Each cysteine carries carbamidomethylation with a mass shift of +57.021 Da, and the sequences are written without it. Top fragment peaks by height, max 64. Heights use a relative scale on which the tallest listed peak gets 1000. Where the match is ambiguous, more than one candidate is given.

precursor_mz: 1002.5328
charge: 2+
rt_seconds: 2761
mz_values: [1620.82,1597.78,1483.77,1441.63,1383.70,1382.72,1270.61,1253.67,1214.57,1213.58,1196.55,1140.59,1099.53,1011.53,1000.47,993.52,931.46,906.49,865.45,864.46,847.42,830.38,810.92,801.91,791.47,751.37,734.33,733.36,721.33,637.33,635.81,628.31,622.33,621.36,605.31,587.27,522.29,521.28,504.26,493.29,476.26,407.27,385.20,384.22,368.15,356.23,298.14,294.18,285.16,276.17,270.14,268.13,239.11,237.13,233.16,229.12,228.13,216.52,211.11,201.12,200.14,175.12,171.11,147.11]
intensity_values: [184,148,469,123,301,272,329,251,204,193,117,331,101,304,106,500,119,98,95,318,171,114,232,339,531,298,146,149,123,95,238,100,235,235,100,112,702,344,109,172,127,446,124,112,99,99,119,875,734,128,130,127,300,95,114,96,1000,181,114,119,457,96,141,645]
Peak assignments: 147.11: y1; 294.18: y2; 407.27: y3; 522.29: y4; 621.36: y5; 791.47: y7; 906.49: y8; 993.52: y9; 1140.59: y10; 1253.67: y11; 1382.72: y12; 1483.77: y13; 1620.82: y14; 810.92: y14^2+; 228.13: b2; 285.16: b3; 384.22: b4; 521.28: b5; 622.33: b6; 751.37: b7; 864.46: b8; 1011.53: b9; 1213.58: b11; 1270.61: b12; 635.81: b12^2+; 1383.70: b13; 1597.78: b15; 801.91: y14-H2O^2+; 211.11: b2-NH3; 268.13: b3-NH3; 504.26: b5-NH3; 605.31: b6-NH3; 733.36: b7-H2O; 847.42: b8-NH3; 1196.55: b11-NH3; 200.14: a2; 356.23: a4; 493.29: a5; 171.11: LG internal; 201.12: DL-CO internal; 229.12: DL internal; 237.13: VH internal; 239.11: HT internal; 368.15: HTE internal
Putative peptide: NLGVHTELFSDGLVDLFK
Reliability: strong, 90%
Elemental formula: C92H142N22O28
Calculated monoisotopic mass: 2003.0364 Da
Precursor error: +7.3 ppm
Share of listed intensity explained: 84%
Cleavages seen: 16 of 17

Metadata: The sample was taken from Echinococcus multilocularis. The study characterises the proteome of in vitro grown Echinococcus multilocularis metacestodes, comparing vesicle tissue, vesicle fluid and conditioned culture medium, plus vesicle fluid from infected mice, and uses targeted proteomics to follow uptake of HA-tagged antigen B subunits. Sample conditions: material: metacestode vesicle tissue; method: nanoLC C18, Q Exactive, data-dependent label-free. Digest: trypsin. Acquired with HCD fragmentation.